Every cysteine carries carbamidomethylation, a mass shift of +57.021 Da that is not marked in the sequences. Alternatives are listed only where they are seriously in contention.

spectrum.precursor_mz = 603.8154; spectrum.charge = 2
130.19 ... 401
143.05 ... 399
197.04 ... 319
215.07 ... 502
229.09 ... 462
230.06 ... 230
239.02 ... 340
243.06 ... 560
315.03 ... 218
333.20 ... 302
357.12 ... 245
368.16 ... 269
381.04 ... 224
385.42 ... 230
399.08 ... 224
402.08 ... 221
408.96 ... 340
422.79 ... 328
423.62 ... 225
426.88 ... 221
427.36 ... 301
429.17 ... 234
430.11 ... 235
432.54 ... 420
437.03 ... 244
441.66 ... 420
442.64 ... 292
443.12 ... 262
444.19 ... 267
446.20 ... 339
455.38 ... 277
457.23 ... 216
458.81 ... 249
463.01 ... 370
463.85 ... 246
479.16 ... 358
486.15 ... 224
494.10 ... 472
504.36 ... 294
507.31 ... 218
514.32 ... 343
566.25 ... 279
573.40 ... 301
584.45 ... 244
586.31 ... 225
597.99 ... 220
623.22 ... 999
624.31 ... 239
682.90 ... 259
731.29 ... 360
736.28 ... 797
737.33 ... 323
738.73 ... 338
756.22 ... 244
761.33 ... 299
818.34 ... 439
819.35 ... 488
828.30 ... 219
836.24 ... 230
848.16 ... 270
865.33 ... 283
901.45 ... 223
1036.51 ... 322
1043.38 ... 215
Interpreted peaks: 479.16 is y5, 623.22 is y7, 736.28 is y8, 865.33 is y9, 243.06 is b2, 584.45 is b5, 215.07 is a2, 443.12 is a4, 566.25 is y6 or b5-H2O, 624.31 is y7 13C, 737.33 is y8 13C
Peptide matches:
  ELVELGSGSSTK (0.99)
PTMs: none
Elemental formula: C50H87N13O21
Precursor error: +1.9 ppm
Intensity explained: 24%
Bonds covered: 5 of 11
Protein: Histidine-specific methyltransferase SAM-dependent domain-containing protein (Tery_0089, Q11A79)
Residues: 82-93
Species: Trichodesmium erythraeum

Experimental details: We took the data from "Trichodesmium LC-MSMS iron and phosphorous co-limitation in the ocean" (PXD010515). The biological source of the sample is Trichodesmium erythraeum IMS101. Sample conditions: strain: IMS101. Protease for the digest: trypsin. The instrument in this experiment was Orbitrap Fusion. Fragment m/z values are accurate only to about 0.5.